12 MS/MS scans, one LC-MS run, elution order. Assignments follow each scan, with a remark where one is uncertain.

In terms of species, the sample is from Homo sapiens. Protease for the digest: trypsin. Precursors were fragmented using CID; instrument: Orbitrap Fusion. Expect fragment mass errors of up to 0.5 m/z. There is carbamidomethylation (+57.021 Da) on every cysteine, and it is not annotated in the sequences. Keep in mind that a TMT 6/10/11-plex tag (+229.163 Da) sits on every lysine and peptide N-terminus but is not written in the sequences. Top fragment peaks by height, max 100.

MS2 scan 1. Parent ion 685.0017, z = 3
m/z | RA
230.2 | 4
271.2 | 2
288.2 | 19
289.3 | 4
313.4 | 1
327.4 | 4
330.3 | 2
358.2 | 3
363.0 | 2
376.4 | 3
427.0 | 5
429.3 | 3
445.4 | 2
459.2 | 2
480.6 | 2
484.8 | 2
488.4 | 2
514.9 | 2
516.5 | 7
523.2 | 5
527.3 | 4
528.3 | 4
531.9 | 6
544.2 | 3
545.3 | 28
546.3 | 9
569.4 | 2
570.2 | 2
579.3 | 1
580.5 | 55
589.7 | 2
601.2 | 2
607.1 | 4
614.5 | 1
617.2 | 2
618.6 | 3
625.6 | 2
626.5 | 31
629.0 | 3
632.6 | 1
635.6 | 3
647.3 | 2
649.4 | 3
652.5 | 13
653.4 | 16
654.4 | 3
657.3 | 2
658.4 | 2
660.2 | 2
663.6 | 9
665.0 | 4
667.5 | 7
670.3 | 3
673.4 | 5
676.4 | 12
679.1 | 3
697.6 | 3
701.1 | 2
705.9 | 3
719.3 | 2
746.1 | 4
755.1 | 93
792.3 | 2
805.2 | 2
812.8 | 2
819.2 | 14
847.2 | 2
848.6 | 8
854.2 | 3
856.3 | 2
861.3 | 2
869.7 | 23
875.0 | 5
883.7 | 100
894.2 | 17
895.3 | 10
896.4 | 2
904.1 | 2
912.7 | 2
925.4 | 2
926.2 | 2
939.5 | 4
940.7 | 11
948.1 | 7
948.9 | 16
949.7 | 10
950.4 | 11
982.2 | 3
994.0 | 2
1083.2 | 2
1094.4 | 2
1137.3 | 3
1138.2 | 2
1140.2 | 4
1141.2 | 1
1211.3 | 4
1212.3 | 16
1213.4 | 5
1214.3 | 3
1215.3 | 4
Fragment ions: no assignments
Sequence: no confident match
Precursor neutral mass: 2051.983 Da

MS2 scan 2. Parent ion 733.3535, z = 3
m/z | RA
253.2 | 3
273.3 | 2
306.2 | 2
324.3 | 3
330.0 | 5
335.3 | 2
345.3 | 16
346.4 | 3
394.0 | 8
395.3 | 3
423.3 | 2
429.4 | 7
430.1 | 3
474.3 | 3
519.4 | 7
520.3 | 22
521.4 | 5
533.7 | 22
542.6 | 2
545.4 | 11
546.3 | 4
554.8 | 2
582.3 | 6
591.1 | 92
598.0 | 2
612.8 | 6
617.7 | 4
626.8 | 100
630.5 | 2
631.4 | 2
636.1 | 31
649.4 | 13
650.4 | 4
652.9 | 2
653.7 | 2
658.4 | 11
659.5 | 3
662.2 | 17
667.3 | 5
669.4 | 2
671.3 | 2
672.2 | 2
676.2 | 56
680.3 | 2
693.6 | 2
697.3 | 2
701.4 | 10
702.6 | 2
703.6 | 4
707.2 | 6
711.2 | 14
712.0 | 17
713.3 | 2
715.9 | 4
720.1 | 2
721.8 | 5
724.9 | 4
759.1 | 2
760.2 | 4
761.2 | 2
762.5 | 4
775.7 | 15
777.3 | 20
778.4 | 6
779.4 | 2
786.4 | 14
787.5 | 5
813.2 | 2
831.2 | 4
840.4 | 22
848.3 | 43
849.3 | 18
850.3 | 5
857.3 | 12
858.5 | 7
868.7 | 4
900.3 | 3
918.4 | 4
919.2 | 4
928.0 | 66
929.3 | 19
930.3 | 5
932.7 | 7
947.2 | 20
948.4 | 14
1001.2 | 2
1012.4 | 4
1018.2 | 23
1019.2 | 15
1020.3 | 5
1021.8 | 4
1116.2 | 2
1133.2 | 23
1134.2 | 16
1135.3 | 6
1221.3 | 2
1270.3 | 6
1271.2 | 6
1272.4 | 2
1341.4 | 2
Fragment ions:
520.3,y4
649.4,y5
777.3,y6
848.3,y7
947.2,y8
1018.2,y9
1133.2,y10
636.1,y11++
671.3,y12++
345.3,b1
545.4,b3
658.4,b4
786.4,b5
857.3,b6
533.7,b8++
591.1,b9++
676.2,b11++
711.2,b12++
775.7,b13++
1012.4,b17++
760.2,y6-NH3
929.3,y8-H2O
662.2,y12-H2O++
626.8,b10++ or y11-H2O++
840.4,b6-NH3 or b14++
521.4,y4 iso1
546.3,b3 iso1
650.4,y5 iso1
659.5,b4 iso1
761.2,y6-NH3 iso1
778.4,y6 iso1
787.5,b5 iso1
849.3,y7 iso1
858.5,b6 iso1
1019.2,y9 iso1
1134.2,y10 iso1
Sequence: N[+0.9840]EAIQAAHDAVAQEGQCR
Confidence: 98%
Could also be: none
Matched intensity: 69% | Cleavages seen: 14 of 17 | Precursor neutral mass: 2197.039 Da | Order not shown by the fragments: E2-A3, G15-C17

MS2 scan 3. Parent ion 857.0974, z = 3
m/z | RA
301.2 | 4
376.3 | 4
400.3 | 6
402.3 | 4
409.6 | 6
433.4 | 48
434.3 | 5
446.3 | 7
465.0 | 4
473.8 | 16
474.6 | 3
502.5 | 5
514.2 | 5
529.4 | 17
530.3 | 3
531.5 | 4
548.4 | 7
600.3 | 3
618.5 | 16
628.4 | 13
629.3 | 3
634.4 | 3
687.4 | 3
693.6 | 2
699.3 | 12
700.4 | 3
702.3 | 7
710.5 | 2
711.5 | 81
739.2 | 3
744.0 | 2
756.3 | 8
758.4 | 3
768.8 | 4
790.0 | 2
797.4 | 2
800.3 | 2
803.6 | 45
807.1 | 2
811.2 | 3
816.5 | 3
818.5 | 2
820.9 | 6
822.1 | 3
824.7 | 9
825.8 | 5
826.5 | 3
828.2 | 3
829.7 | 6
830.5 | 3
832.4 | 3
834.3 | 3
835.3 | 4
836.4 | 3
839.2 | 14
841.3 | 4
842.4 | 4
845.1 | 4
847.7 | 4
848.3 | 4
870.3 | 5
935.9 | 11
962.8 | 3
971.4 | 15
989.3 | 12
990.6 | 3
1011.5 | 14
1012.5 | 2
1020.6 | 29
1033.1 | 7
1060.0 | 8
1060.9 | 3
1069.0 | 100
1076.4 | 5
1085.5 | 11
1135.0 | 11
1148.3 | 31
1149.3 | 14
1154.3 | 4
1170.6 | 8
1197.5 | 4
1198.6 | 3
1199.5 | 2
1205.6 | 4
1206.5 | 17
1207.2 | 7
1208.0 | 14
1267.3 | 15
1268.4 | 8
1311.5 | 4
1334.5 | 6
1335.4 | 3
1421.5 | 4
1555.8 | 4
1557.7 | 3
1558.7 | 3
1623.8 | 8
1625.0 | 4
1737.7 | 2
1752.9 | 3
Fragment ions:
376.3,y1
433.4,y2
548.4,y3
473.8,y6++
935.9,y15++
971.4,y16++
1085.5,y18++
1135.0,y19++
301.2,b1
400.3,b2
529.4,b3
628.4,b4
699.3,b5
756.3,b6
1205.6,b10
1623.8,b14
1752.9,b15
1011.5,b17++
1069.0,b18++
687.4,y4-NH3
803.6,b14-H2O++
618.5,y9++ or y15-H2O+++
711.5,y11++ or b12++
1148.3,y8 or b9
434.3,y2 iso1
629.3,b4 iso1
700.4,b5 iso1
1625.0,b14 iso1
Sequence: AVEVAGNYDGESSDELRN[+0.9840]GK
Confidence: 99%
Could also be: none
Matched intensity: 57% | Cleavages seen: 12 of 19 | Precursor neutral mass: 2568.270 Da | Order not shown by the fragments: N7-G10, E11-D14, L16-R17

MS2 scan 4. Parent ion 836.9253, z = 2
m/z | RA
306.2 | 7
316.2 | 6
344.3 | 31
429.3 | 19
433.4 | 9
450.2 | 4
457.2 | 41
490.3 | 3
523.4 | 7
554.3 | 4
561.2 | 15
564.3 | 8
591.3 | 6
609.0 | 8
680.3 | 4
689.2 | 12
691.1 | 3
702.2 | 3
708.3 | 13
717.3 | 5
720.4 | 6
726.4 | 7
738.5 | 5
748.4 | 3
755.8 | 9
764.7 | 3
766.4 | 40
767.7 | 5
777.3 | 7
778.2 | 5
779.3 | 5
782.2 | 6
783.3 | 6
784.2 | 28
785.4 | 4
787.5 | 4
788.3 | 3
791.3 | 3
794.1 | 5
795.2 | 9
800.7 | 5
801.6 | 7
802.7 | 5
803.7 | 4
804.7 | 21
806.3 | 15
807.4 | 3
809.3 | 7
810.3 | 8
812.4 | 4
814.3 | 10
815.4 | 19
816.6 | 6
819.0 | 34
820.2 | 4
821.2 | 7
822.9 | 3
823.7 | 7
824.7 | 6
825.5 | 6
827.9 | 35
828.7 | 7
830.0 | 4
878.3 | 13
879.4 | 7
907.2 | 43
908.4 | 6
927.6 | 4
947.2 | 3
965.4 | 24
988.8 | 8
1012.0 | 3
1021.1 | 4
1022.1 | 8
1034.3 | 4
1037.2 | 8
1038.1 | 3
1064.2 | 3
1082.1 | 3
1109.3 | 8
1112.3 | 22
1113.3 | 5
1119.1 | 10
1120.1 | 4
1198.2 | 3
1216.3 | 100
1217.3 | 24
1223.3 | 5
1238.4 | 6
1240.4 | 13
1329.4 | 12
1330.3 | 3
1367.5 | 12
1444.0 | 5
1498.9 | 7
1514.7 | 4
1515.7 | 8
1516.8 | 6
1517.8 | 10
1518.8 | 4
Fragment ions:
306.2,y2
794.1,y6
907.2,y7
1022.1,y8
1119.1,y9
1216.3,y10
1329.4,y11
344.3,b1
457.2,b2
554.3,b3
766.4,b5
1109.3,b8
1238.4,b9
1367.5,b10
429.3,a2
827.9,precursor-H2O++
908.4,y7 iso1
1120.1,y9 iso1
1217.3,y10 iso1
1330.3,y11 iso1
Sequence: NLPPDITEEEMR
Confidence: 99%
Could also be: none
Matched intensity: 41% | Cleavages seen: 9 of 11 | Precursor neutral mass: 1671.836 Da | Order not shown by the fragments: T7-E8, M11-R12

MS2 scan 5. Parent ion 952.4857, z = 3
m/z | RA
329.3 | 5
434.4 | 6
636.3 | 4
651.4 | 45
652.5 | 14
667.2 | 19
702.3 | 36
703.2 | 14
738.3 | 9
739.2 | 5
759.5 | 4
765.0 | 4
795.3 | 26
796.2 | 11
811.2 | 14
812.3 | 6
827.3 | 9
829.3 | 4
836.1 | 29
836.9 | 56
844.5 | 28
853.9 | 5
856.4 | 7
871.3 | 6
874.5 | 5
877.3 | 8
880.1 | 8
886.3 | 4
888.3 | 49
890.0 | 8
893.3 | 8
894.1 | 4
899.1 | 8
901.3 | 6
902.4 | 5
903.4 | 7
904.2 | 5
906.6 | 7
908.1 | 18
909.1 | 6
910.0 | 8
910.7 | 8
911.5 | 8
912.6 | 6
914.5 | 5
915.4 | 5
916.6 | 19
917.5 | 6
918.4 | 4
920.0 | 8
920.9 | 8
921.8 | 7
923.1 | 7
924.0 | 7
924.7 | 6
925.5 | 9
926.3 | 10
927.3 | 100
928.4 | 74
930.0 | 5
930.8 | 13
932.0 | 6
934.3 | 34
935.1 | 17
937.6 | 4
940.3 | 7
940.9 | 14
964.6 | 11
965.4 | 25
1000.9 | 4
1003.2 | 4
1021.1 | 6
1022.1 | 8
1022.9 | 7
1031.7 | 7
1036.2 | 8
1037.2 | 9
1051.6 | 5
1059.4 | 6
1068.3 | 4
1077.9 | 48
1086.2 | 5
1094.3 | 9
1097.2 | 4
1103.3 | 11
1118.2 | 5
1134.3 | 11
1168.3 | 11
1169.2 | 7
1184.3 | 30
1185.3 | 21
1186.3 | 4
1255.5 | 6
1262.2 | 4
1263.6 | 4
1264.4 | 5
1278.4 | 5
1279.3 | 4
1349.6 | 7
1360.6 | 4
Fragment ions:
651.4,y7
738.3,y8
795.3,y9
1349.6,y15
759.5,y17++
844.5,y19++
888.3,y20++
916.6,y21++
1077.9,y25++
1134.3,y26++
702.3,b5
856.4,b7
927.3,b8
1168.3,b11
910.7,b18++
1103.3,b23++
1263.6,b12-H2O
965.4,y22++ or b20-H2O++
652.5,y7 iso1
703.2,b5 iso1
739.2,y8 iso1
796.2,y9 iso1
928.4,b8 iso1
1169.2,b11 iso1
Sequence: GFPGNPGAPGSP[+15.9949]GPAGQQGAIGSPGPAGPR
Confidence: 30%
Could also be: GFPGNPGAP[+15.9949]GSPGPAGQQGAIGSPGPAGPR - 25%; none of these - 45%
Precursor neutral mass: 2854.435 Da

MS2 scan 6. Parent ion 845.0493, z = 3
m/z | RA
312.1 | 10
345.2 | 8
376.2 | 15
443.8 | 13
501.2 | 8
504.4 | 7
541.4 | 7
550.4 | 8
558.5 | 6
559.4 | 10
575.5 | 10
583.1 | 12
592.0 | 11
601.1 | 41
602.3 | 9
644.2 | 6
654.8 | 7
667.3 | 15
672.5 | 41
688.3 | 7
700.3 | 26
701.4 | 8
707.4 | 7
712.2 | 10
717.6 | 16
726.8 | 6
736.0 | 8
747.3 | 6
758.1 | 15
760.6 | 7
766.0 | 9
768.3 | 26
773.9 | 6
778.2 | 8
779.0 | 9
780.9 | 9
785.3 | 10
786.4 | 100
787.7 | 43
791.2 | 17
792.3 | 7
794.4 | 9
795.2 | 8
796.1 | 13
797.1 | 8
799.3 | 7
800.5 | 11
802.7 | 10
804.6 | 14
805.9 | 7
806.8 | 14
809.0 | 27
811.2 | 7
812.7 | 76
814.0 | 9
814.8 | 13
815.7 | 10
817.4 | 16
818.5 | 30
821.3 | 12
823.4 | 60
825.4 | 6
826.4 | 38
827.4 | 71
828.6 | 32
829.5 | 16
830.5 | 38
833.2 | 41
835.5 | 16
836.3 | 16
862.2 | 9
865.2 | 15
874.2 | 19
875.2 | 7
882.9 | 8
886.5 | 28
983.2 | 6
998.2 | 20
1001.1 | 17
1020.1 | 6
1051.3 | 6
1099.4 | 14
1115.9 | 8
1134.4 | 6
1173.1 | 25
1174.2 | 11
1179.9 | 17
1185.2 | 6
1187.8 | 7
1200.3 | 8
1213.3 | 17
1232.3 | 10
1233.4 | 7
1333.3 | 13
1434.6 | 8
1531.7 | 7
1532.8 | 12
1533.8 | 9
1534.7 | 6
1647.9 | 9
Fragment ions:
312.1,y2
601.1,y4
700.3,y5
886.5,y6
443.8,y6++
1001.1,y7
501.2,y7++
1333.3,y10
667.3,y10++
1434.6,y11
717.6,y11++
874.2,y14++
559.4,b3
786.4,b5
1099.4,b8
1532.8,b12
1179.9,b18++
983.2,y7-H2O
592.0,b9-H2O++
768.3,y12++ or b5-H2O
602.3,y4 iso1
701.4,y5 iso1
1533.8,b12 iso1
Sequence: EVTINPDTTCGN[+0.9840]DWVCEHR
Confidence: 98%
Could also be: none
Matched intensity: 28% | Cleavages seen: 10 of 18 | Precursor neutral mass: 2532.126 Da | Order not shown by the fragments: E1-T3, I4-N5, P6-T8, C10-N12, C16-E17

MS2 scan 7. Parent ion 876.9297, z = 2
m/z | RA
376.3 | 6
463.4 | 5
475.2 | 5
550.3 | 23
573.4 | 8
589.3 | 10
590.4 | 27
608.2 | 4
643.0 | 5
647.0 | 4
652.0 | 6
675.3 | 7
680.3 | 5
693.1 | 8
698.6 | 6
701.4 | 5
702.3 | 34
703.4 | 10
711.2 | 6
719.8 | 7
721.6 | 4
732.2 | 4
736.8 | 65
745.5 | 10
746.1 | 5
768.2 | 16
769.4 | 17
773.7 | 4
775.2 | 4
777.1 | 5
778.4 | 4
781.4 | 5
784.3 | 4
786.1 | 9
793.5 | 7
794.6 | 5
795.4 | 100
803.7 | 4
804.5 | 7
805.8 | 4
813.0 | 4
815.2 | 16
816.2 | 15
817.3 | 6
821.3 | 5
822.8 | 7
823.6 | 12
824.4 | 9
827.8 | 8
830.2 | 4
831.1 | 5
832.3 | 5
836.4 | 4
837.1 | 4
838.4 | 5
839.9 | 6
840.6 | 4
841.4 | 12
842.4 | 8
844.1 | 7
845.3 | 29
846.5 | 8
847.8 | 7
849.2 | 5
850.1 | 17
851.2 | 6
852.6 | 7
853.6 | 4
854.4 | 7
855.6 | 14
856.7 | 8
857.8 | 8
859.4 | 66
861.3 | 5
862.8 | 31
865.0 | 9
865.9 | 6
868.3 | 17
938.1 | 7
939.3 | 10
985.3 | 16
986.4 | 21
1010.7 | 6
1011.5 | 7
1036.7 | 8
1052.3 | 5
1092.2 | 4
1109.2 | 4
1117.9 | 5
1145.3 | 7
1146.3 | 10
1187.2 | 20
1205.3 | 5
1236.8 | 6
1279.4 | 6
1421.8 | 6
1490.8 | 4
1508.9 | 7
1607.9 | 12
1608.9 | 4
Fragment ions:
608.2,y6
768.2,y7
702.3,b4
815.2,b5
985.3,b7
854.4,b6-H2O
703.4,b4 iso1
Sequence: VDEEIGLCSSTSVQ
Confidence: 35%
Could also be: none of these - 65%
Precursor neutral mass: 1751.845 Da

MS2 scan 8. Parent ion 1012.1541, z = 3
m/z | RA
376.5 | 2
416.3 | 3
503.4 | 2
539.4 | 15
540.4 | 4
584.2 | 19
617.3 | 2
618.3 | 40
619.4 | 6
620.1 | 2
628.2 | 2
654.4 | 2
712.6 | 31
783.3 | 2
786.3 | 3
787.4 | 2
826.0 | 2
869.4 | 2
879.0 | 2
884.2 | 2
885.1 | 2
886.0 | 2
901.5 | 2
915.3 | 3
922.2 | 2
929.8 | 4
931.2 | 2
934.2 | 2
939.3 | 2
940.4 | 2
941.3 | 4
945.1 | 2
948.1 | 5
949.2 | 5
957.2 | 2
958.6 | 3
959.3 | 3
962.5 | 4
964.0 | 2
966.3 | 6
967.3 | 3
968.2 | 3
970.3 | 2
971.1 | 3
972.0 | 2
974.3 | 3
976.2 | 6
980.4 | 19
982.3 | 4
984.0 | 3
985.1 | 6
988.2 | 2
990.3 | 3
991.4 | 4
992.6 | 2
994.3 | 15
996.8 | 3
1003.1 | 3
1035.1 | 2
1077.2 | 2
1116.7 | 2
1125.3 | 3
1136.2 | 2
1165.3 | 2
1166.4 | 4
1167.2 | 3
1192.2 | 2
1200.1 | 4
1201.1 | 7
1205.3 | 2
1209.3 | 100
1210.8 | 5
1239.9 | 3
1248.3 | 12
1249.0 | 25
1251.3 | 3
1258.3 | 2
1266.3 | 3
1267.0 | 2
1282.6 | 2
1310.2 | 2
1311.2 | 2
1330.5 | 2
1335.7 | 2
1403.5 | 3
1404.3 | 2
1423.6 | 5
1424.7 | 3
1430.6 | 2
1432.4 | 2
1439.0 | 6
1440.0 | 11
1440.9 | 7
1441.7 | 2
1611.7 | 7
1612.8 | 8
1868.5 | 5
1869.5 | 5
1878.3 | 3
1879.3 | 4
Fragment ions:
539.4,y2
654.4,y3
783.3,y4
584.2,y7++
1423.6,y10
712.6,y10++
1125.3,y16++
1209.3,y18++
1310.2,y20++
416.3,b2
503.4,b3
618.3,b4
786.3,b6
1611.7,b12
1249.0,b20++
540.4,y2 iso1
619.4,b4 iso1
787.4,b6 iso1
1424.7,y10 iso1
1612.8,b12 iso1
Sequence: GESDPAYQQYQDAAN[+0.9840]NLREDYK
Confidence: 75%
Could also be: GESDPAYQQYQDAANN[+0.9840]LREDYK - 15%
Precursor neutral mass: 3033.440 Da

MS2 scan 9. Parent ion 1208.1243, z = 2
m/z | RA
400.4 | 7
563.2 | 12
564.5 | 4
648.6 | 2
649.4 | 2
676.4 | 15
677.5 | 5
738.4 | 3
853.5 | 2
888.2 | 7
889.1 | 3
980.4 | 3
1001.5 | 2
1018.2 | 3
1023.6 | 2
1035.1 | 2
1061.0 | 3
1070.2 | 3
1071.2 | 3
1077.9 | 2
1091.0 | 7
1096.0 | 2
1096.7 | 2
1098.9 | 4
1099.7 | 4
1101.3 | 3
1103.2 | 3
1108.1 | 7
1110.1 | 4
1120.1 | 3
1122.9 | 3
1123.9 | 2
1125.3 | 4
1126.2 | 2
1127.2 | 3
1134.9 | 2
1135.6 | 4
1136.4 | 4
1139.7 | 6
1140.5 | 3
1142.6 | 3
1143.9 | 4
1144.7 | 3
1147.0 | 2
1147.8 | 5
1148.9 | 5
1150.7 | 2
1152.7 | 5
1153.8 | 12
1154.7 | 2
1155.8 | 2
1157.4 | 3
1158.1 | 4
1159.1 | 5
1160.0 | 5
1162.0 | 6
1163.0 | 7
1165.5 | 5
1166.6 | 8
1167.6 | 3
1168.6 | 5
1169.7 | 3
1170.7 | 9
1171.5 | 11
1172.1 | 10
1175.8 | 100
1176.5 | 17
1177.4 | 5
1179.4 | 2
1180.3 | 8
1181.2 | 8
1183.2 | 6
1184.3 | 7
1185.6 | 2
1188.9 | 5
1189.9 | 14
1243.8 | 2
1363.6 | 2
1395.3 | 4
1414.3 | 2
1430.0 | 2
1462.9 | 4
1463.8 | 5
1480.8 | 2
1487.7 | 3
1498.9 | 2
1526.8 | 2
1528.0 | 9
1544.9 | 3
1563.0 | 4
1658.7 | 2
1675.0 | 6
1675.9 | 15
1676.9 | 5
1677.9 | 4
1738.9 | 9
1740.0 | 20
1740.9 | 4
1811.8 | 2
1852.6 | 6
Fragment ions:
738.4,y6
980.4,y8
1526.8,y13
1738.9,y15
563.2,b3
676.4,b4
677.5,b4 iso1
Sequence: VAYIPDEM[+15.9949]AAQQNPLQQPR as its M+1 isotope
Confidence: 75%
Could also be: none of these - 25%
Precursor neutral mass: 2414.234 Da (M+1 peak)

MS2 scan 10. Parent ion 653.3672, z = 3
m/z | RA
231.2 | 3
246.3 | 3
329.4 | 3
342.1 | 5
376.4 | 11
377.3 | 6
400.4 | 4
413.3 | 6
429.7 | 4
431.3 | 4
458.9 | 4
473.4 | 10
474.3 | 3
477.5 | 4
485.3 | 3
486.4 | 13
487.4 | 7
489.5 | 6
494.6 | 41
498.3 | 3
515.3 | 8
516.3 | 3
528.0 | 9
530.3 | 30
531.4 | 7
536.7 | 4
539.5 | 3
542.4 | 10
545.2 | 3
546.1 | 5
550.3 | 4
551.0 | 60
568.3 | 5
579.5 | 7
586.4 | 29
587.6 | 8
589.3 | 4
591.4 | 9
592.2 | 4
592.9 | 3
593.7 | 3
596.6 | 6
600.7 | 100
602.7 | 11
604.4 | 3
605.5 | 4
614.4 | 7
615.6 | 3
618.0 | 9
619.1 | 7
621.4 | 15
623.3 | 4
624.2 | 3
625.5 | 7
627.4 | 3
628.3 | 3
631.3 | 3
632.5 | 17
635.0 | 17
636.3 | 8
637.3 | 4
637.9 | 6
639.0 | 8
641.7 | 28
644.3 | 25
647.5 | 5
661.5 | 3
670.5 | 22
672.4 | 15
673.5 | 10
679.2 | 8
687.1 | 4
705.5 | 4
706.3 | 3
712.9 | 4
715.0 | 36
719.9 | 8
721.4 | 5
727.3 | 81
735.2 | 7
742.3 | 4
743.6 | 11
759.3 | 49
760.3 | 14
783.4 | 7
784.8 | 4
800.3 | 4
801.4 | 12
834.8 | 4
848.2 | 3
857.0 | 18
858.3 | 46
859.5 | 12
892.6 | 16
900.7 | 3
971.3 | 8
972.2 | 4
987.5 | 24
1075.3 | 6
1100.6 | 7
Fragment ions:
473.4,y4
530.3,y5
672.4,y7
759.3,y8
858.3,y9
486.4,y10++
586.4,b4
801.4,b6
987.5,b8
494.6,b8++
1100.6,b9
551.0,b9++
600.7,b10++
644.3,b11++
715.0,b13++
743.6,b14++
857.0,b16++
892.6,b17++
742.3,y8-NH3
727.3,y15-H2O++
783.4,b6-H2O
591.4,b10-H2O++
670.5,b12-H2O++
635.0,b11-H2O++ or y13-NH3++
474.3,y4 iso1
531.4,y5 iso1
587.6,b4 iso1
760.3,y8 iso1
859.5,y9 iso1
Sequence: VASVSQN[+0.9840]AIVSAAGNIAR
Confidence: 98%
Could also be: none
Matched intensity: 64% | Cleavages seen: 10 of 17 | Precursor neutral mass: 1957.080 Da | Order not shown by the fragments: V1-V4, S5-Q6, N7-A8, N15-I16

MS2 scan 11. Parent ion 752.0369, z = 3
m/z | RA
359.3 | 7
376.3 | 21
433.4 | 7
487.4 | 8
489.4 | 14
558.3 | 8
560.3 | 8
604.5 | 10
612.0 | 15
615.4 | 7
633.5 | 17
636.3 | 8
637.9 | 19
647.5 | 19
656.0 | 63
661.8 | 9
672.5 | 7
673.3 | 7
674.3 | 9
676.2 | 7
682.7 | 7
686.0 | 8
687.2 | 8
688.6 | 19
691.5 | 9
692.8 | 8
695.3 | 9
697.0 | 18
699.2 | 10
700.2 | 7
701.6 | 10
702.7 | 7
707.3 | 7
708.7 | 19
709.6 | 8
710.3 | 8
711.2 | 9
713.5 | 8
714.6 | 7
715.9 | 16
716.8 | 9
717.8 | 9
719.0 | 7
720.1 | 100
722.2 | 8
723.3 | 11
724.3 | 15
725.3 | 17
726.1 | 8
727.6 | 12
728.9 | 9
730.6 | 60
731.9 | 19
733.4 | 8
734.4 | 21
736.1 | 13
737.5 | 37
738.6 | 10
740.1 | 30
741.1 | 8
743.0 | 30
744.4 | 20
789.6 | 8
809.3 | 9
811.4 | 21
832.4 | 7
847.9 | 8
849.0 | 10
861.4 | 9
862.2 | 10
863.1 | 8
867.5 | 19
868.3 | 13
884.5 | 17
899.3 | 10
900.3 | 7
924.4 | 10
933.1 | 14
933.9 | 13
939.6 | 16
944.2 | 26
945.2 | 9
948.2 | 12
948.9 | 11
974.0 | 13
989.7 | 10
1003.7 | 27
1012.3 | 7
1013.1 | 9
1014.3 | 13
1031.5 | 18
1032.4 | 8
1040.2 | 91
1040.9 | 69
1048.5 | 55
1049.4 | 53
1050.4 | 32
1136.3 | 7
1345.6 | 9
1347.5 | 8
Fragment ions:
633.5,y5
720.1,y13++
849.0,y16++
884.5,y17++
359.3,b1
487.4,b2
558.3,b3
744.4,b5
612.0,b10++
647.5,b11++
697.0,b12++
1040.2,b18++
811.4,b14++ or y15-H2O++
Sequence: EQAGEAEGAQAVTQLMVDR + a sodium ion in place of a proton (+21.982 Da) (site open)
Confidence: 90%
Could also be: none
Precursor neutral mass: 2253.089 Da

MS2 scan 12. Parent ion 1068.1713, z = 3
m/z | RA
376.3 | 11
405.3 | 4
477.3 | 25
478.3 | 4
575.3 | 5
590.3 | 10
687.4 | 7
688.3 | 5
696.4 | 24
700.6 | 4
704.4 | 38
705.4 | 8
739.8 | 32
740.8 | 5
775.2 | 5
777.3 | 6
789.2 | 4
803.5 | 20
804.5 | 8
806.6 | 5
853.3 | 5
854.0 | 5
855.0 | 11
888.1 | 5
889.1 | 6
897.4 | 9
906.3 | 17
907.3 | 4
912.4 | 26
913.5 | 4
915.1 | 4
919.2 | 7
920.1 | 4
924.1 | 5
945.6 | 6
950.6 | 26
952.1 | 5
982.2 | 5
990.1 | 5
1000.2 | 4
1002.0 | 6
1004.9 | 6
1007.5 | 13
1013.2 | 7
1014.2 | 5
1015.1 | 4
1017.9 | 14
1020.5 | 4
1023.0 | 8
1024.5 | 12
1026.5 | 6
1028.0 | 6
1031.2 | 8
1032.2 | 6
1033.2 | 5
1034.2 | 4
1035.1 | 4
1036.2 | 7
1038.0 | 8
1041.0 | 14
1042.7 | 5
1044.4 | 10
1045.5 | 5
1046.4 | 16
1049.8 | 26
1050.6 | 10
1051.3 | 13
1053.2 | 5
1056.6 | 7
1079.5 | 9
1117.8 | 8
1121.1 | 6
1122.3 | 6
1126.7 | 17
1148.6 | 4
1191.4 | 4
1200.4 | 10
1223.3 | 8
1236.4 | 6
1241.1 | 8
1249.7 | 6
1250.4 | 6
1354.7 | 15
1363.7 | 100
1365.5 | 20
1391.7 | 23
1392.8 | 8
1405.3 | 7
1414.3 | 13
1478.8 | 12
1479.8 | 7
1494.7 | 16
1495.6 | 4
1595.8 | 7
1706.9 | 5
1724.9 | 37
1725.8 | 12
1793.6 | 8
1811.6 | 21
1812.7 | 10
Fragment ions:
376.3,y1
477.3,y2
590.3,y3
704.4,y4
803.5,y5
950.6,y6
1079.5,y7
1391.7,y10
696.4,y10++
1478.8,y11
739.8,y11++
855.0,y13++
1041.0,y16++
575.3,b3
777.3,b5
1007.5,b7
1236.4,b9
1365.5,b10
1494.7,b11
1724.9,b13
1811.6,b14
1126.7,b18++
1200.4,b19++
1363.7,b22++
1414.3,b23++
897.4,b14-H2O++
1354.7,b22-H2O++
906.3,b6 or b14++
478.3,y2 iso1
705.4,y4 iso1
1392.8,y10 iso1
1479.8,y11 iso1
1495.6,b11 iso1
1725.8,b13 iso1
1812.7,b14 iso1
Sequence: DVMSDETN[+0.9840]NEETESPSQEFVNITK
Confidence: 70%
Could also be: DVMSDETNN[+0.9840]EETESPSQEFVNITK - 20%
Precursor neutral mass: 3201.492 Da